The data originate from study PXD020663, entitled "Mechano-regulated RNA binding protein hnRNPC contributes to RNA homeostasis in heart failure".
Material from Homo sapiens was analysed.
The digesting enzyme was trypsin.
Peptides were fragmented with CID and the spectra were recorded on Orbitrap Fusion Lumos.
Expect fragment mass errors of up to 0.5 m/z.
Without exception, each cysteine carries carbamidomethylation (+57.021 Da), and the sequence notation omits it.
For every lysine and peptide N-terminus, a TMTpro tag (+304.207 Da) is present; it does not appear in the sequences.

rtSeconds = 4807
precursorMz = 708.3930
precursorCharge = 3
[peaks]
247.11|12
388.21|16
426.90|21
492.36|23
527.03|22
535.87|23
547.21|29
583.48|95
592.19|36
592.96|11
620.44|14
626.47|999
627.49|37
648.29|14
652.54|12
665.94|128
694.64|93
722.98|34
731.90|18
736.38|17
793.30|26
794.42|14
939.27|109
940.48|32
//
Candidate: EPAHLMSLFGGKPM
ID confidence: 99%
Molecular formula: C84[13C]14H157N19[15N]4O24S2 | Mass error: +0.3 ppm | Explained intensity: 88% | Bonds covered: 8 of 13 | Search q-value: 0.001 | Neutral mass: 2122.157 Da
Assignments: 626.47 [b12^3] | 665.94 [b9^2] | 939.27 [b12^2] | 583.48 [b8-18^2] | 694.64 [b10^2] | 592.19 [b8^2] | 722.98 [b11^2] | 793.30 [y5] | 535.87 [b7^2] | 492.36 [b6^2] | 426.90 [b5^2] | 794.42 [y5 13C] | 247.11 [y2]